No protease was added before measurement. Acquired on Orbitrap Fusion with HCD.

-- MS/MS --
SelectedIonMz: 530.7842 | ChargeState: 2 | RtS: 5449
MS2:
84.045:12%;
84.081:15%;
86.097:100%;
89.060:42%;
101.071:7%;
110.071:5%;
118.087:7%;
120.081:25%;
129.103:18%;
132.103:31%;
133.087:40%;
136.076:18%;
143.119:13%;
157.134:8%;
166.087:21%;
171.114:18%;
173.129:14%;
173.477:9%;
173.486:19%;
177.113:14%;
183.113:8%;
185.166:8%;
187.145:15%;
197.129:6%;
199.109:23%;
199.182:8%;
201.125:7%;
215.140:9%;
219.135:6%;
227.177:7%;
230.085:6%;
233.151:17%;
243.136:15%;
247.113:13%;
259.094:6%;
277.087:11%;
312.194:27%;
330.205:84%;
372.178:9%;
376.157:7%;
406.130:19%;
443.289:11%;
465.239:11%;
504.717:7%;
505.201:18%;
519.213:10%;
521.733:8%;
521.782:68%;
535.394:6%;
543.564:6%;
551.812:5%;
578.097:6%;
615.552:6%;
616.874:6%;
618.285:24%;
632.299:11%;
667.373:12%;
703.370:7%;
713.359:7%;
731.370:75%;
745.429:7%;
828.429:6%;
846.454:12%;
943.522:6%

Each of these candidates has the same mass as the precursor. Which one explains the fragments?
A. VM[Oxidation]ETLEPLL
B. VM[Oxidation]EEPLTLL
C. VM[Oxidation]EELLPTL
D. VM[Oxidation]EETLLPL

The answer is VM[Oxidation]EELLPTL, option C.

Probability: 0.99
Peaks accounted for: 84.045 = imm. E-18; 86.097 = imm. L/I; 132.103 = y1; 171.114 = int(PT-28); 183.113 = b2-64; 199.109 = int(PT); 199.182 = int(LL-28); 215.140 = y2-18; 227.177 = int(LL); 233.151 = y2; 243.136 = int(EL); 247.113 = b2; 259.094 = int(EE); 277.087 = int(M[Oxidation]E); 312.194 = y3-18; 330.205 = y3; 372.178 = int(EEL); 376.157 = b3; 406.130 = int(M[Oxidation]EE); 443.289 = y4; 505.201 = b4; 519.213 = int(M[Oxidation]EEL); 521.782 = precursor-18^2; 618.285 = b5; 667.373 = b6-64; 703.370 = a6; 713.359 = b6-18; 731.370 = b6; 828.429 = b7